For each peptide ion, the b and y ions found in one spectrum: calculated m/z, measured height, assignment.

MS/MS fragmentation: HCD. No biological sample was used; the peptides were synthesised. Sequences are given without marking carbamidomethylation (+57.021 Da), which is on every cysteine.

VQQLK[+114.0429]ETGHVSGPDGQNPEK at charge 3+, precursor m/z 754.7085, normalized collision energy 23
228.134	340	b2
356.193	160	b3
373.208	50	y3
442.709	40	y8^2
469.277	40	b4
568.296	50	b9^2
617.831	310	b10^2
661.347	180	b11^2
672.331	100	y6
689.857	100	b12^2
711.834	110	y14^2
776.355	160	y15^2
840.457	70	b6
884.411	110	y8
897.424	380	y16^2
941.432	160	y9
945.459	110	b17^2
953.966	410	y17^2
1017.996	999	y18^2
1028.464	330	y10
1127.533	50	y11

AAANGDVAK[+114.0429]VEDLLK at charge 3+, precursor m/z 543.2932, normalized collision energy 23
143.081	260	b2
147.113	50	y1
214.119	40	b3
456.730	100	b9^2
479.782	100	y7^2
488.308	30	y4
515.301	70	y8^2
617.350	110	y5
622.348	30	y10^2
650.859	120	y11^2
670.315	40	b8
707.880	280	y12^2
716.419	160	y6
743.399	999	y13^2
778.918	170	y14^2
958.557	50	y7
1029.594	30	y8

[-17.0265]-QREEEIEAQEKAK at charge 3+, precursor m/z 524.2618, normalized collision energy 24
147.113	350	y1
218.150	260	y2
337.695	480	y6^2
384.680	240	b6^2
402.217	260	y7^2
449.201	360	b7^2
458.759	150	y8^2
475.287	250	y4
603.346	400	y5
655.268	999	b5
674.383	739	y6
712.836	420	b12^2
768.352	500	b6
803.426	430	y7
897.395	619	b7

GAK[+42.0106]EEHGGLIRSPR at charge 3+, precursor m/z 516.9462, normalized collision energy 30
129.066	70	b2
175.119	20	y1
299.171	200	b3
359.204	10	y3
399.751	20	y7^2
428.262	150	y8^2
496.791	360	y9^2
561.312	430	y10^2
625.834	999	y11^2
694.315	20	b6
710.886	390	y12^2

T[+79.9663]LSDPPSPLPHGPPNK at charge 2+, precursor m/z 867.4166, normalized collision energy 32
147.113	20	y1
295.105	10	b2
358.208	10	y3
455.261	70	y4
478.769	10	y9^2
512.283	80	y5
522.285	10	y10^2
570.812	50	y11^2
619.338	999	y12^2
649.342	10	y6
676.852	20	y13^2
720.367	10	y14^2
746.394	120	y7
956.531	100	y9
1043.563	60	y10
1140.616	130	y11
1237.669	290	y12
1352.696	30	y13

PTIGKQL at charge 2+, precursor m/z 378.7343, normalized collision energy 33
132.102	260	y1
199.108	999	b2
249.158	30	b5^2
260.160	480	y2
279.684	10	y5^2
312.192	120	b3
313.187	60	b6^2
369.213	200	b4
388.255	350	y3
445.277	829	y4
497.308	270	b5
558.361	330	y5
625.367	50	b6
659.409	310	y6

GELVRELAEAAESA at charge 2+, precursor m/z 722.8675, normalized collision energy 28
177.087	689	y2
187.071	70	b2
300.155	80	b3
306.130	190	y3
377.167	90	y4
399.224	40	b4
434.748	40	b8^2
448.204	110	y5
499.269	470	b9^2
534.788	999	b10^2
555.325	60	b5
570.306	470	b11^2
577.246	60	y6
634.828	230	b12^2
648.284	40	y7
678.344	160	b13^2
684.367	70	b6
797.452	310	b7
868.489	390	b8
997.531	689	b9
1046.511	40	y10
1068.568	679	b10
1139.605	709	b11
1268.648	509	b12

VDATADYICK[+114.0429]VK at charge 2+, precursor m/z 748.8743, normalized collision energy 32
147.113	180	y1
215.103	749	b2
246.181	100	y2
286.140	430	b3
387.187	140	b4
458.225	40	b5
462.752	20	y6^2
488.319	230	y3
555.784	50	y8^2
573.251	70	b6
606.308	70	y9^2
641.827	20	y10^2
648.350	849	y4
699.340	30	y11^2
736.315	40	b7
761.434	569	y5
924.497	699	y6
1039.524	999	y7
1110.561	899	y8
1211.609	380	y9
1251.567	20	b10
1282.646	190	y10
1397.673	100	y11

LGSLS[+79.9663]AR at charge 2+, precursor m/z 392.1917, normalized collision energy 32
171.113	889	b2
175.119	999	y1
246.156	669	y2
258.145	310	b3
263.623	40	y4^2
307.139	50	y5^2
413.154	230	y3
613.271	100	y5
670.292	490	y6

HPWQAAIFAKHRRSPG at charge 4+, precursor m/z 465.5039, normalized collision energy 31
173.092	110	y2
235.119	170	b2
260.124	50	y3
275.132	150	b4^2
310.651	70	b5^2
346.169	10	b6^2
352.533	60	y9^3
355.196	10	y6^2
390.228	60	y10^3
413.907	20	y11^3
416.225	50	y4
419.244	50	y7^2
421.198	50	b3
454.762	240	y8^2
528.297	999	y9^2
549.257	160	b4
574.650	40	y15^3
575.811	10	b10^2
584.839	779	y10^2
595.325	20	b15^3
655.876	280	y12^2
691.331	130	b6
719.905	60	y13^2
804.415	20	b7
812.945	20	y14^2

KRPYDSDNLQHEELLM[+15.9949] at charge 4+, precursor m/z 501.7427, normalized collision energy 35
166.053	999	y1
279.137	90	y2
285.203	40	b2
330.677	30	b5^2
374.193	10	b6^2
431.706	50	b7^2
452.221	20	b11^3
488.728	30	b8^2
495.236	50	b12^3
538.250	130	b13^3
545.270	30	b9^2
609.299	40	b10^2
660.346	50	b5
677.829	90	b11^2
742.350	140	b12^2
806.871	400	b13^2
862.405	30	b7
863.413	140	b14^2
976.448	20	b8
1089.532	20	b9
1217.591	30	b10

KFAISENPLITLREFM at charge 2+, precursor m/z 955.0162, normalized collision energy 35
150.058	20	y1
276.171	170	b2
297.127	20	y2
347.208	270	b3
460.292	250	b4
547.324	60	b5
560.315	30	y9^2
582.270	120	y4
676.366	130	b6
695.354	110	y5
725.374	10	y12^2
742.435	20	b13^2
790.409	140	b7
796.402	539	y6
806.956	30	b14^2
880.491	40	b15^2
887.462	20	b8
909.486	210	y7
1000.546	50	b9
1022.570	110	y8
1113.630	70	b10
1119.623	999	y9
1214.678	10	b11
1233.666	380	y10
1362.709	170	y11
1449.741	400	y12
1562.825	40	y13
1633.862	20	y14

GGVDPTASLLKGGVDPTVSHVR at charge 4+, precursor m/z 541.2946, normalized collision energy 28
115.050	31	b2
175.119	41	y1
214.119	153	b3
299.177	20	y5^2
329.146	194	b4
398.227	387	y7^2
411.246	41	y3
455.741	51	y8^2
498.278	163	y4
520.293	112	b11^2
562.296	71	y11^2
579.660	82	y17^3
597.347	102	y5
612.011	999	y18^3
626.344	92	y12^2
626.848	61	b14^2
650.353	357	y19^3
663.353	31	b21^3
682.886	92	y13^2
683.376	92	y20^3
684.362	20	b15^2
739.428	41	y14^2
782.944	214	y15^2
795.447	194	y7
818.462	265	y16^2
868.986	173	y17^2
910.474	82	y8
1039.578	92	b11
1066.564	20	y10
1123.585	51	y11